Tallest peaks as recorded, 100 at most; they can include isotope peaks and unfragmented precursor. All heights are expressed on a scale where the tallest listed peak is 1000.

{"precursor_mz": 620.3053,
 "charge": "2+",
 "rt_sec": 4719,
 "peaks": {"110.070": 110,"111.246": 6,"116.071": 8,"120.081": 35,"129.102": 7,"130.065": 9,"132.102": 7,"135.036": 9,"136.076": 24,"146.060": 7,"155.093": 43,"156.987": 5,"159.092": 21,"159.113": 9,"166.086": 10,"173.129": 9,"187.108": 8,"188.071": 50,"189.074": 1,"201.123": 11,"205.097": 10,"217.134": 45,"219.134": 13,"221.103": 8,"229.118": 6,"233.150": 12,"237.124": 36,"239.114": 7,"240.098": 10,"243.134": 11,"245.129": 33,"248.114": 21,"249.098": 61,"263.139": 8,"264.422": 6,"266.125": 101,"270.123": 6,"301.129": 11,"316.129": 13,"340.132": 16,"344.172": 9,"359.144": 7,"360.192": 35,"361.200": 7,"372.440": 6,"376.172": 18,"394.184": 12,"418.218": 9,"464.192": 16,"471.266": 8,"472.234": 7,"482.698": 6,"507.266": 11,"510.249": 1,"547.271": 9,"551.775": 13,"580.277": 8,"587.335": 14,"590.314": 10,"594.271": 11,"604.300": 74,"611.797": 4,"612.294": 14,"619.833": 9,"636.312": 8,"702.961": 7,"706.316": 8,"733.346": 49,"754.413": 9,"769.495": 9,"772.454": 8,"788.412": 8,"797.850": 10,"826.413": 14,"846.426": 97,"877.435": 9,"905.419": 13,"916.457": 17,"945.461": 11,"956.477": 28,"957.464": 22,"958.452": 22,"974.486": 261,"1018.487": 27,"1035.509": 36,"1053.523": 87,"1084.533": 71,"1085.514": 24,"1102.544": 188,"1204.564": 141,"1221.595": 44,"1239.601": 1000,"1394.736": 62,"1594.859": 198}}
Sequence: HQQLEGWRW
Probability correct: 0.99
PTMs: none
Elemental formula: C57H78N18O14
Monoisotopic mass: 1238.5945 Da
Bonds covered: 7 of 8
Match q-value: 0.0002
Precursor neutral mass: 1238.596 Da
Residues the ladder does not order: G6-W7
Fragment matches: 205.097: y1, 361.200: y2, 604.300: y4, 733.346: y5, 846.426: y6, 974.486: y7, 1102.544: y8, 551.775: y8^2, 266.125: b2, 394.184: b3, 507.266: b4, 636.312: b5, 1035.509: b8, 344.172: y2-NH3, 956.477: y7-H2O, 957.464: y7-NH3, 1084.533: y8-H2O, 1085.514: y8-NH3, 248.114: b2-H2O, 249.098: b2-NH3, 376.172: b3-H2O, 1018.487: b8-NH3, 611.797: prec-NH3^2, 1239.601: prec, 110.070: imm(H), 159.092: imm(W)

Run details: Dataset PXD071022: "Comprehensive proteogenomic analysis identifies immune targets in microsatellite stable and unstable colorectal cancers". The origin of the sample is Homo sapiens. The sample: material: primary tumor tissue (colon); clinical group: colorectal adenocarcinoma; extract: HLA class I peptides (W6/32 immunoprecipitation). These peptides were analyzed without prior protease digestion. The mass spectrometer used for acquisition was Orbitrap Ascend.